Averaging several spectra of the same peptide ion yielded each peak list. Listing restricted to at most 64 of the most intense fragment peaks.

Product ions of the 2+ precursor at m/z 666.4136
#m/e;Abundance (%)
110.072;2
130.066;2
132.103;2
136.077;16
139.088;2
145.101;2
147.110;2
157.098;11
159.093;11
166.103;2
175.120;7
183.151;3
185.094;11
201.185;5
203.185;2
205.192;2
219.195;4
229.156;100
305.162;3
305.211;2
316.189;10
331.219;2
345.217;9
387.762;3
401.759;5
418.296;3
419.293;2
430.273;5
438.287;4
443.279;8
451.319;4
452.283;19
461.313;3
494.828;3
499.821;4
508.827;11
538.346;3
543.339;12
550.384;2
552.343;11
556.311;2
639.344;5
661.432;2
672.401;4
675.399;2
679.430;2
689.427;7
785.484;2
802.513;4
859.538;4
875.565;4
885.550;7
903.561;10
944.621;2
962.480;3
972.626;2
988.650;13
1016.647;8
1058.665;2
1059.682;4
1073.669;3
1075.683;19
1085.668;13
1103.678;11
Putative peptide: (itraq8)-RVEITLSPL (confidence 99%)
Modified residues: an iTRAQ 8-plex tag on the N-terminus | Theoretical neutral mass: 1330.8127 Da | Intensity explained: 67% | Bond coverage: 7 of 8 | From protein: Probable lipoprotein YiaD (yiaD, P37665) | Position in protein: 211-219 | Stretches of unproven order: V2-E3
Peak labels:
y(2): 229.156
a(7): 1075.683
b(5)^2: 452.283
b(7)-18: 1085.668
a(6): 988.650
b(7): 1103.678
internal SP: 185.094
internal SP-28: 157.098
b(6)^2: 508.827
b(7)^2: 552.343
b(5): 903.561
y(3): 316.189
b(5)-18^2: 443.279
b(6): 1016.647
b(5)-18: 885.550
b(3): 689.427
b(4)^2: 401.759
b(6)-18^2: 499.821
b(4): 802.513
b(3)-17: 672.401
a(5): 875.565
b(1): 461.313
a(3): 661.432
tag ion: 305.211
y(1): 132.103
b(4)-17: 785.484

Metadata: The specimen is from Escherichia coli. Acquired with HCD fragmentation.